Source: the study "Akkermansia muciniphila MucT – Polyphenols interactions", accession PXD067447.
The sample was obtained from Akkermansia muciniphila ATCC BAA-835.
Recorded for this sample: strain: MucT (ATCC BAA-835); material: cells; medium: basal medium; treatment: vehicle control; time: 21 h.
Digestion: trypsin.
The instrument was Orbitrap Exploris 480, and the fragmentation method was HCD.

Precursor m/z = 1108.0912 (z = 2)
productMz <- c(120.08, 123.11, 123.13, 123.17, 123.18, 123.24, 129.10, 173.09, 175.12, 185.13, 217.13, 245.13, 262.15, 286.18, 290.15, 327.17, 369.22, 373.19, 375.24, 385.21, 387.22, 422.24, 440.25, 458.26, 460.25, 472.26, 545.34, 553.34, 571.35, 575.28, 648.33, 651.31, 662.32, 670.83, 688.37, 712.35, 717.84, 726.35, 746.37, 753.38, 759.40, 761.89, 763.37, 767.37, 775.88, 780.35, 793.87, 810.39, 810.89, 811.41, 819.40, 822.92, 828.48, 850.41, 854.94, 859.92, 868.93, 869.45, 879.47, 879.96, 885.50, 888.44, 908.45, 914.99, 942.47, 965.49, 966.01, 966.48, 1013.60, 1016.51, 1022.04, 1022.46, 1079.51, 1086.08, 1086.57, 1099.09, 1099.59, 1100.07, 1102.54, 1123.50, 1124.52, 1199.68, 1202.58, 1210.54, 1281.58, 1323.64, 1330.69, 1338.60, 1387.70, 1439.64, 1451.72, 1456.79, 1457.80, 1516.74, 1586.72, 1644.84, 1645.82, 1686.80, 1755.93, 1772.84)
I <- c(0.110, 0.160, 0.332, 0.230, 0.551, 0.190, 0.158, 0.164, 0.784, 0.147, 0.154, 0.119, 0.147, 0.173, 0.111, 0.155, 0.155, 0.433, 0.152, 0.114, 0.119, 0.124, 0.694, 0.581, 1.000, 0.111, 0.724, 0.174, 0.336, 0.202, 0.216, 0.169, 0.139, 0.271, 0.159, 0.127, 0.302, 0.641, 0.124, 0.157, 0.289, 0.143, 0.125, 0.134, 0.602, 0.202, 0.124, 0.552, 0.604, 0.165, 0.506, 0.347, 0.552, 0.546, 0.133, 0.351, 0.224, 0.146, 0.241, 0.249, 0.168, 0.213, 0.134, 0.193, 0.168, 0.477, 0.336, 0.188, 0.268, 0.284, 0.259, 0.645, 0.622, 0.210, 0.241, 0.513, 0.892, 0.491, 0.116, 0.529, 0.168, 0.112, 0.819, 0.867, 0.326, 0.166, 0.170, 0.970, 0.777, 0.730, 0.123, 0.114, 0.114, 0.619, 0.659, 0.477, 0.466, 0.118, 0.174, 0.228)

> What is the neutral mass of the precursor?
2214.168 Da, i.e. (m/z − 1.00728) × 2.

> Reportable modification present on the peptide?
None to report.

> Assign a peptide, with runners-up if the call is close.
TALTAIKEGKWQEALDAVDR - 99%

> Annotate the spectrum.
173.09 is b2+ | 175.12 is y1+ | 286.18 is b3+ | 290.15 is y2+ | 369.22 is b4-H2O+ | 387.22 is b4+ | 440.25 is b5-H2O+ | 458.26 is b5+ | 460.25 is y4+ | 553.34 is b6-H2O+ | 571.35 is b6+ | 575.28 is y5+ | 688.37 is y6+ | 759.40 is y7+ | 822.92 is y14++ | 828.48 is b8+ | 879.47 is y15++ | 885.50 is b9+ | 888.44 is y8+ | 914.99 is y16++ | 1013.60 is b10+ | 1016.51 is y9+ | 1022.04 is y18++ | 1099.09 is prec-H2O++ | 1099.59 is prec-NH3++ | 1199.68 is b11+ | 1202.58 is y10+ | 1330.69 is y11+ | 1387.70 is y12+ | 1456.79 is b13+ | 1457.80 is b13+ 13C | 1516.74 is y13+ | 1644.84 is y14+ | 1755.93 is b16+
Apparently also in the isolation window: IAEAEHEKGNPFQVSVFTGASTGDSCDGILSR (3+), giving 185.13 is b2+ | 262.15 is y2+ | 375.24 is y3+ | 385.21 is b4+ | 545.34 is y5+ | 651.31 is b6+ | 763.37 is y7+ | 780.35 is b7+ | 850.41 is y8+ | 908.45 is b8+ | 1022.46 is y10+ | 1079.51 is b10+ | 1123.50 is y11+ | 1210.54 is y12+ | 1281.58 is y13+ | 1323.64 is b12+ | 1338.60 is y14+ | 1439.64 is y15+ | 1586.72 is y16+